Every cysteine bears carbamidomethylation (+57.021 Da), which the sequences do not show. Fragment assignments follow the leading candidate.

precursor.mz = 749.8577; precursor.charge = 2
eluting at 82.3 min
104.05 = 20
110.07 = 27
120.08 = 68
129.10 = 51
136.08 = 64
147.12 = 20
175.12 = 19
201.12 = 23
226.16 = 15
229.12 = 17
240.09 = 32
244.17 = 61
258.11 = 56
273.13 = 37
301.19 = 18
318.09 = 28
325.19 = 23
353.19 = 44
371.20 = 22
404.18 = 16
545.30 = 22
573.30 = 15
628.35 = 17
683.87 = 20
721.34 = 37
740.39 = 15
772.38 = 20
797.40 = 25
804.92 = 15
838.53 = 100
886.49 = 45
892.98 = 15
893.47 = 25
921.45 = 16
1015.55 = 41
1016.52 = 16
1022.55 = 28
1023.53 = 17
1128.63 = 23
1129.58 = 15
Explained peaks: 147.12 is y1 +K, 301.19 is y3 +PG, 721.34 is y6 +PYC, 921.45 is y8 +SL, 318.09 is b3 +SDD, 129.10 is y1-H2O, 120.08 is F immonium, 136.08 is Y immonium
Peptide candidates:
  SDDLFSLPYCPGK, probability 0.65
Precursor neutral mass: 1497.701 Da

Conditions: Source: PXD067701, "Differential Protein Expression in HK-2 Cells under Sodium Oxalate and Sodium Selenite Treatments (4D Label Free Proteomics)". The sample was prepared from Homo sapiens. Recorded for this sample: strain: HK-2; material: cells. Digestion protease: trypsin. Acquisition details: instrument Q Exactive, fragmentation HCD.